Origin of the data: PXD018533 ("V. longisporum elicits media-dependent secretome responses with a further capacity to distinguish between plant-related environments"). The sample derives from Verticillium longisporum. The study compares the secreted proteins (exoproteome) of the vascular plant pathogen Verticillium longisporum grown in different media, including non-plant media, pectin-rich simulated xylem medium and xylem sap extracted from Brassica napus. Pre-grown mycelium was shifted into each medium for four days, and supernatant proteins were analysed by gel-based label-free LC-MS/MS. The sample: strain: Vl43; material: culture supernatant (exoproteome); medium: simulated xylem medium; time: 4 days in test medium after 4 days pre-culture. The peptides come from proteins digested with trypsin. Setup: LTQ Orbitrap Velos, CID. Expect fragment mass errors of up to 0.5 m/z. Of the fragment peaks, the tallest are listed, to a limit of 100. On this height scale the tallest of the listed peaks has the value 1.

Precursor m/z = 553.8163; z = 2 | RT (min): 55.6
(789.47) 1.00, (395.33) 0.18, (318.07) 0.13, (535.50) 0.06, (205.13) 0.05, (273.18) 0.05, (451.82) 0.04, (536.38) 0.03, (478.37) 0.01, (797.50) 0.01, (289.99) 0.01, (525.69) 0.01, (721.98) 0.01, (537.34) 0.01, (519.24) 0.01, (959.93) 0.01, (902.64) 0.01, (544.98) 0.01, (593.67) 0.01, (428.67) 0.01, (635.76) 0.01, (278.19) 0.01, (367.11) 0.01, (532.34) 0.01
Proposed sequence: FGIPVDAFLK (firm, 99%)
Mods: none
Formula: C55H83N11O13
Calculated monoisotopic mass: 1105.6172 Da
Mass error: +0.8 ppm
Backbone bonds with an ion: 3 of 9
Stretches of unproven order: F1-G2, P4-D6, A7-K10
Interpreted peaks:
478.37	y4
789.47	y7
395.33	y7++
451.82	y8++
205.13	b2
318.07	b3